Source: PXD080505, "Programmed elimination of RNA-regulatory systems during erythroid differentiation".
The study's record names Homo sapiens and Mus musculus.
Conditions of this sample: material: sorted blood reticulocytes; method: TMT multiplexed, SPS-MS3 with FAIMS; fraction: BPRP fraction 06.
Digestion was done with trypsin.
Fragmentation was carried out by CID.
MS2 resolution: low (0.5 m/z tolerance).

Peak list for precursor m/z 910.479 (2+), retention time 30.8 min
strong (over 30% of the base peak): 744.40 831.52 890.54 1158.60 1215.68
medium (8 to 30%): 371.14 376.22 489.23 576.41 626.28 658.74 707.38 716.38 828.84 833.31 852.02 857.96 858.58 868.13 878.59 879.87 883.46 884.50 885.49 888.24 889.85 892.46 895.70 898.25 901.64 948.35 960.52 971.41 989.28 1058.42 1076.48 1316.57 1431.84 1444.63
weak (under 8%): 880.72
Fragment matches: y1 376.22, y2 489.23, y3 576.41, y5 744.40, y6 831.52, y7 960.52, y9 1158.60, y10 1215.68, y11 1316.57, y11²⁺ 658.74, y12 1431.84, y12²⁺ 716.38, b10 989.28, b11 1076.48, b15 1444.63, y12-H2O²⁺ 707.38, y15-H2O²⁺ 857.96, b4-H2O 371.14, b10-H2O 971.41, b11-H2O 1058.42, parent-H2O²⁺ 901.64
Candidates, best first:
#1 STSIDTGPTESPASLK[TMT6plex] (confidence 0.99)
PTMs: a TMT 6/10/11-plex tag on K16
Elemental formula: C74[13C]4H131N18[15N]O30
Monoisotopic mass: 1818.9414 Da
Share of listed intensity explained: 66%
Backbone bonds with an ion: 10 of 15
Protein: Intersectin-1 (Itsn1, Q9Z0R4)
Location: 969-984
Taxon: Mus musculus
Neutral mass: 1818.943 Da
Stretches of unproven order: S1-I4, P8-T9, P12-A13